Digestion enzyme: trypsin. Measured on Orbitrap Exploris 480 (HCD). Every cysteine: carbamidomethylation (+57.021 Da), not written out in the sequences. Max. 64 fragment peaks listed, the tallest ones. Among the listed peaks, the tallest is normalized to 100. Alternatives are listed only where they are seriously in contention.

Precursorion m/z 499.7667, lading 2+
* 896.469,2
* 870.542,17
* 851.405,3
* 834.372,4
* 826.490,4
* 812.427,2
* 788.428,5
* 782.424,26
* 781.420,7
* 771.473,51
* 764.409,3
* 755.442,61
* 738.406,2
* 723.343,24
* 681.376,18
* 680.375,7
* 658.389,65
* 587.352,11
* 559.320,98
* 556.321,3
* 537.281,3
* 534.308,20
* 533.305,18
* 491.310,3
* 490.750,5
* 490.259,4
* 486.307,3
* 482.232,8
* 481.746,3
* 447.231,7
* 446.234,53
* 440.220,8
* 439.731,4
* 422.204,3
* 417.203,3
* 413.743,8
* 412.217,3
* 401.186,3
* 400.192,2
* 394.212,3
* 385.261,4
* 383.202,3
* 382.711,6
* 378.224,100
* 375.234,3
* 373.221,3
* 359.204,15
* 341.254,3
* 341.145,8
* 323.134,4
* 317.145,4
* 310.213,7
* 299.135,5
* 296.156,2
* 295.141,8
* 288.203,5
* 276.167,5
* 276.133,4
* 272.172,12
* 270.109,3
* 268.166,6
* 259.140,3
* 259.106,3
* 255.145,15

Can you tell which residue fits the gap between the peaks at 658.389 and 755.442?
The observed gap, 97.053, agrees with the residue mass of proline (P), 97.053.

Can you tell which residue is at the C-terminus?
The residue is arginine (R).

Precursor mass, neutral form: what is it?
Neutral mass = 2 × (m/z − 1.00728) = 997.519 Da.

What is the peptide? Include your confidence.
GDAPVLSSPR (prob. 0.99)

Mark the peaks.
ion	m/z
y2	272.172
y3	359.204
y4	446.234
y5	559.320
y6	658.389
y7	755.442
y7++	378.224
y8++	413.743
b4	341.145
y2-NH3	255.145
b4-H2O	323.134
b5-H2O	422.204
internal APV	268.166
internal PVL	310.213
Apparently also in the isolation window: TNTFSAVTR [z=2] - y2 276.167, b3 317.145, y3 375.234, y5 533.305, y6 680.375, y7 781.420